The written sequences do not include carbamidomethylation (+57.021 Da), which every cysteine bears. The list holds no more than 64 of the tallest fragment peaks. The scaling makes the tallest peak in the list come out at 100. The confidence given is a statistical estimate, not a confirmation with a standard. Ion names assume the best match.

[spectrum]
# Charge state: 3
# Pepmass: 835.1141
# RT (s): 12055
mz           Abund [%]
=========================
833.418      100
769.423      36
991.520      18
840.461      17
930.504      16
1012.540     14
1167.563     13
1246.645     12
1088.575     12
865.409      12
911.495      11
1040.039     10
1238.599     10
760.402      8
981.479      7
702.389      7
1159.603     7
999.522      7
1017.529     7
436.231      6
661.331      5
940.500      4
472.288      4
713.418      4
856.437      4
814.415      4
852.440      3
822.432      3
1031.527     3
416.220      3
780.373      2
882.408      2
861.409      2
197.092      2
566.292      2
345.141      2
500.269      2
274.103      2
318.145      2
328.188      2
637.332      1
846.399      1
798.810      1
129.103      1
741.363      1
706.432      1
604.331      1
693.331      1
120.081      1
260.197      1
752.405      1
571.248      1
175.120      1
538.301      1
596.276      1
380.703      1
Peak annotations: 120.081 -> Imm-F, 175.120 -> y_1, 197.092 -> b_2-18, 328.188 -> b_3, 472.288 -> y_4, 566.292 -> internal PPSANV, 752.405 -> y_7-17, 769.423 -> y_7, 840.461 -> y_8, 911.495 -> y_9, 991.520 -> y_20^2+, 1012.540 -> y_10, 1031.527 -> y_21-17^2+, 1040.039 -> y_21^2+, 1088.575 -> y_22^2+, 1159.603 -> y_11, 1246.645 -> y_12
Shortlist:
1. (ac)-TALPPPPSANVAVSFTAAPAEPLSR - high
Monoisotopic mass: 2502.3118 Da | Backbone bonds with an ion: 11 of 24 | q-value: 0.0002 | Protein: Myosin heavy chain, putative (BN1205_076490, B6KB46) | Protein's organism: Toxoplasma gondii | Precursor neutral mass: 2502.320 Da | Order not shown by the fragments: T1-L3, P6-V13, P19-E21, P22-S24

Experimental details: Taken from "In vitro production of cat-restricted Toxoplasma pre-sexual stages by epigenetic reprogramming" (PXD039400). Species in the dataset: Homo sapiens and Toxoplasma gondii RH. The study tests whether the transcription factors AP2XII-1 and AP2XI-2 repress merozoite genes in Toxoplasma tachyzoites. Human fibroblasts were infected with an RH strain in which both factors carry auxin-inducible degrons. The cells were treated with indole-3-acetic acid for 24, 32 or 48 h or mock-treated, and whole-proteome changes were measured in three biological replicates per condition. The sample: strain: RH AP2XII-1 mAID / AP2XI-2 mAID; material: infected human foreskin fibroblast cells; genotype: AP2XII-1 and AP2XI-2 conditional double knockdown (auxin-inducible degron); treatment: indole-3-acetic acid (AP2 depletion); time: 48 h; medium: DMEM with 10% fetal bovine serum. Peptides were generated by digestion with trypsin. Tandem mass spectra were obtained on Q Exactive HF.